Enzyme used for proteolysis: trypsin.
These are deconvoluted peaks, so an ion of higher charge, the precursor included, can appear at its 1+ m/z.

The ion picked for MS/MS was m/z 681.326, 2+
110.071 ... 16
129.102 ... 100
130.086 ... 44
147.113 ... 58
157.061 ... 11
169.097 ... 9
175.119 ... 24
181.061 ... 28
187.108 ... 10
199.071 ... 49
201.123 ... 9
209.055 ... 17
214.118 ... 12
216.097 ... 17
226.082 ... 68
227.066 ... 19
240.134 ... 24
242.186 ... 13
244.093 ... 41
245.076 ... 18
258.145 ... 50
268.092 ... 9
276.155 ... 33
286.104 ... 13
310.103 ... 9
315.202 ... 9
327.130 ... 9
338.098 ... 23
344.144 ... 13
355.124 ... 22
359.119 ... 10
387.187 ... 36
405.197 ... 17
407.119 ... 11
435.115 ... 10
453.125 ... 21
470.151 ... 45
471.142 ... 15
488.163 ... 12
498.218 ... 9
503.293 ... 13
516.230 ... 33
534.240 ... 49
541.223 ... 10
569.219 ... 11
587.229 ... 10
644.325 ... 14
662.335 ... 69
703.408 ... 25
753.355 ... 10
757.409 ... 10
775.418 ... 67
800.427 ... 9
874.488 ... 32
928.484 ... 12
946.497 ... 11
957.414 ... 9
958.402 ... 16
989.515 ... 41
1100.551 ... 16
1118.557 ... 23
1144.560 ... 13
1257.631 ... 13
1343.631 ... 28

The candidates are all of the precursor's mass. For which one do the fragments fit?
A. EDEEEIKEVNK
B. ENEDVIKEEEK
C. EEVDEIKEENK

The peptide is ENEDVIKEEEK (B).

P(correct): 99%
Marked peaks: y1-H2O 129.102; y1-NH3 130.086; y1 147.113; a2 216.097; b2-H2O 226.082; b2-NH3 227.066; internal-IK 242.186; b2 244.093; internal-ED 245.076; y2-H2O 258.145; y2 276.155; internal-EDV 344.144; b3-H2O 355.124; internal-NED 359.119; y3-H2O 387.187; y3 405.197; b4-H2O 470.151; b4 488.163; y4-H2O 516.230; y4 534.240; b5-H2O 569.219; b5 587.229; y5-H2O 644.325; y5 662.335; y6-H2O 757.409; y6 775.418; y7 874.488; y8 989.515; y9-H2O 1100.551; y9 1118.557